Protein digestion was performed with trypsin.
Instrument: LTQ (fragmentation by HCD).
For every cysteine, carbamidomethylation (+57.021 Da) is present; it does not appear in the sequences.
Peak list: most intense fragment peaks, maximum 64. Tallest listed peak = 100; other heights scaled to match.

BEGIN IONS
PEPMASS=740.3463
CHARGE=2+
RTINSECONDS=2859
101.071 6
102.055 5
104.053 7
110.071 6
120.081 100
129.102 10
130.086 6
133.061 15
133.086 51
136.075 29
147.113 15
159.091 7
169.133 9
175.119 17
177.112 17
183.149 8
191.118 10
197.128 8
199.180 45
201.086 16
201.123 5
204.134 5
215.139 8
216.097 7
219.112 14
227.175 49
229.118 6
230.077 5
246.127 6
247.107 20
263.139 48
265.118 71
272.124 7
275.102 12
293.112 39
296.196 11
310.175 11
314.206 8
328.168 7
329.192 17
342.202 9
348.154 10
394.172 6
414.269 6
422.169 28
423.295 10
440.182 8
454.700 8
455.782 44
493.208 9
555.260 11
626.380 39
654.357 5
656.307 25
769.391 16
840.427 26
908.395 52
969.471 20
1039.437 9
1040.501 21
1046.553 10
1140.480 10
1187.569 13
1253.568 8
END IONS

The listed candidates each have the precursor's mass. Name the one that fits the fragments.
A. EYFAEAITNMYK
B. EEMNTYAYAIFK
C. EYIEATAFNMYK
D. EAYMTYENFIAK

EYFAEAITNMYK (A).

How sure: 99%
Assignments: 102.055 a1+; 104.053 immonium M; 120.081 immonium F; 129.102 y1-H2O+; 130.086 y1-NH3+; 136.075 immonium Y; 147.113 y1+; 191.118 int FA-CO; 197.128 int IT-H2O; 201.086 int AE; 215.139 int IT; 216.097 int TN; 219.112 int FA; 265.118 a2+; 272.124 int AEA; 275.102 b2-H2O+; 293.112 b2+; 310.175 y2+; 348.154 int FAE; 422.169 b3-H2O+; 440.182 b3+; 493.208 b4-H2O+; 555.260 y4+; 656.307 y5+; 769.391 y6+; 840.427 y7+; 969.471 y8+; 1040.501 y9+; 1187.569 y10+